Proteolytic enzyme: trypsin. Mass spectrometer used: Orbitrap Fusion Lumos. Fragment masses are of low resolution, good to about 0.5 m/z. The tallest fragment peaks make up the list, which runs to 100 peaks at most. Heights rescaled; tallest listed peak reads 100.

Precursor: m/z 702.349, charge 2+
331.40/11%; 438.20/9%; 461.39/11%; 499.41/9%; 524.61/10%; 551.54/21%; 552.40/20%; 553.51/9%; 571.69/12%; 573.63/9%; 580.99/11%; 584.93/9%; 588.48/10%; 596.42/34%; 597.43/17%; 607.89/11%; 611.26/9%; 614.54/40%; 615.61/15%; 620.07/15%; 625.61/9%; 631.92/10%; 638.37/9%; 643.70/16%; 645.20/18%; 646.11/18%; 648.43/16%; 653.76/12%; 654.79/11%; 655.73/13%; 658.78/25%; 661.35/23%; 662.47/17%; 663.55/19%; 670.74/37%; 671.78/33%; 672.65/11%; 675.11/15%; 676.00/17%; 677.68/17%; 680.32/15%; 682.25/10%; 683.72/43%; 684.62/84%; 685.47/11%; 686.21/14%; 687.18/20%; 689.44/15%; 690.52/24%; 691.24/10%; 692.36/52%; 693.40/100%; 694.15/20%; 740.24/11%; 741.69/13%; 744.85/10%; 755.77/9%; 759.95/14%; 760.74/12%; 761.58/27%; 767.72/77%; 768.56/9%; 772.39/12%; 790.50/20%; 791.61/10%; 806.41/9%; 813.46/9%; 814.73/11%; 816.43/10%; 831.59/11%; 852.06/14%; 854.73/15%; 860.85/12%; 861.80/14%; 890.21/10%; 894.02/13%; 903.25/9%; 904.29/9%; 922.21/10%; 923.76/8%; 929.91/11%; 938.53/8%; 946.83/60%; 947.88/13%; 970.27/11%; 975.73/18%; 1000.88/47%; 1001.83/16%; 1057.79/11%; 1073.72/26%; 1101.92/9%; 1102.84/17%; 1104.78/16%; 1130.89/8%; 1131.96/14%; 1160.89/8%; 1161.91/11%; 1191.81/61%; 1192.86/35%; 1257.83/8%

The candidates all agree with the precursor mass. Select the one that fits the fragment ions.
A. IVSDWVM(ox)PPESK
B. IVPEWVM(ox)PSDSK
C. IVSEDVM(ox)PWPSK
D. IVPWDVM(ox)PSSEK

Option C, IVSEDVM(ox)PWPSK. Matched ions (b and y): 6 for A, 6 for B, 14 for C and 6 for D.

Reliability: secure, 99%
Ion assignments: 693.40 is p-H2O++; 1191.81 is y10+; 614.54 is y5+; 1192.86 is y10+ 13C; 596.42 is y10++; 761.58 is y6+; 1073.72 is b9+; 790.50 is b7+; 975.73 is y8+; 1104.78 is y9+; 615.61 is y5+ 13C; 331.40 is y3+; 791.61 is b7+ 13C; 499.41 is y4-H2O+; 1257.83 is b11+